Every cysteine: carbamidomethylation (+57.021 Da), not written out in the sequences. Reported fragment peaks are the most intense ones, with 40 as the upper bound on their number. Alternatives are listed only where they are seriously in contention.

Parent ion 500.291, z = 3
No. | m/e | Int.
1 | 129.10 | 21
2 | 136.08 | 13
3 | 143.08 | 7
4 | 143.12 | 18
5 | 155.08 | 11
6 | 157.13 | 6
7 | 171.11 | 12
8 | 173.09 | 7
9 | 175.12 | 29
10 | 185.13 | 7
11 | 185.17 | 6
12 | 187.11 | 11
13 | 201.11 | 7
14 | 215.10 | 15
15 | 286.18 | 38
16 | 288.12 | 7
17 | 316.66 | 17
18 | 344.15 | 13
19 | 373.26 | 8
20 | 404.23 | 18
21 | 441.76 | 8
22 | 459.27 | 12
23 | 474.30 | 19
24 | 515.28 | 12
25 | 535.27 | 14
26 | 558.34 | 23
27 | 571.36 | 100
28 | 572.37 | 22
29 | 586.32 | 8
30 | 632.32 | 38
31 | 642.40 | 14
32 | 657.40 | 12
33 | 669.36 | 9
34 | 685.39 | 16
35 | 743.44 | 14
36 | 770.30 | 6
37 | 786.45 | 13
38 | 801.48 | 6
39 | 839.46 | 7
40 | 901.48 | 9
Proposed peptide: AVKDTGLATAPTVVR (near certain)
PTMs: none
Calculated monoisotopic mass: 1497.8515 Da
Share of listed intensity explained: 50%
Precursor neutral mass: 1497.851 Da
Order not fixed by the main ion series: A1-V2, K3-T5, G6-L7
Annotated peaks: [(175.12, "y1"), (373.26, "y3"), (474.30, "y4"), (571.36, "y5"), (286.18, "y5 2+"), (642.40, "y6"), (743.44, "y7"), (171.11, "b2"), (515.28, "b5"), (685.39, "b7"), (839.46, "b9-H2O"), (143.12, "a2"), (155.08, "AT-H2O internal"), (157.13, "LA-CO internal"), (173.09, "AT internal"), (185.13, "LA internal")]
Likely also present: VDEVVLNGR [z=2] - b2 215.10, b3 344.15, y4 459.27, y5 558.34, y6 657.40, y7 786.45, y8 901.48

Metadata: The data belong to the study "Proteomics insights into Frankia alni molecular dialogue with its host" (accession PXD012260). This one is from Frankia alni ACN14a. Conditions of this sample: strain: ACN14a. The digesting enzyme was trypsin. Measured on Q Exactive.